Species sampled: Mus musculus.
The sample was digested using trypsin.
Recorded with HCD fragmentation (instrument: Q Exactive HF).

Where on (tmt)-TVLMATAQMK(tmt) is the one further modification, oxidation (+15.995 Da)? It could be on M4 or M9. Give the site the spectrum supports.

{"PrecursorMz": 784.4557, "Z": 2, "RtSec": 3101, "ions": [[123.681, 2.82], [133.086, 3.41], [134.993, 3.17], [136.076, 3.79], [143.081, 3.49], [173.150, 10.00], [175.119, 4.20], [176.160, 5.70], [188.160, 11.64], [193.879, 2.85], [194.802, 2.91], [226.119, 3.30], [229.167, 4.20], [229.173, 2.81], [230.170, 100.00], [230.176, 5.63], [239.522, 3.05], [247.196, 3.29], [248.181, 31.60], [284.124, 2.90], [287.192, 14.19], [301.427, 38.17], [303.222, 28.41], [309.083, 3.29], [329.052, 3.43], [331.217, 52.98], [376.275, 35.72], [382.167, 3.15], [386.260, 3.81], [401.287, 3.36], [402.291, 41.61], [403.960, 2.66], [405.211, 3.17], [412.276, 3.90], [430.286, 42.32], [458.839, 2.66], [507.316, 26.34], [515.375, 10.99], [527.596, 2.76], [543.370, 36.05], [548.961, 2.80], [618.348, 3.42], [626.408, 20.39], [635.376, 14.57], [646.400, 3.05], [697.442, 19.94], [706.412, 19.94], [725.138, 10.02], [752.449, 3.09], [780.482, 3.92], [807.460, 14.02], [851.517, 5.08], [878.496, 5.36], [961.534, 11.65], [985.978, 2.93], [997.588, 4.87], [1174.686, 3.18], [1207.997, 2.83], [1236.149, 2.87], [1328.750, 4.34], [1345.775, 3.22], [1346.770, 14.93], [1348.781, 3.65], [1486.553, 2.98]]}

The location is M4: (tmt)-TVLM(ox)ATAQMK(tmt). Fits M4, not M9: y_2 at 507.316, y_3 at 635.376 and y_4 at 706.412.

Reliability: 99%
Fragment matches: {"intact tag": 230.17, "a_1": 303.22, "b_1": 331.22, "y_1": 376.28, "a_2": 402.29, "b_2-H2O": 412.28, "b_2": 430.29, "y_2": 507.32, "a_3": 515.38, "b_3": 543.37, "y_3-NH3": 618.35, "b_4-CH4SO": 626.41, "y_3": 635.38, "b_5-CH4SO": 697.44, "y_4": 706.41, "parent-CH4SO++": 752.45, "y_5": 807.46, "y_6": 878.50, "y_7-CH4SO": 961.53, "b_8-CH4SO": 997.59}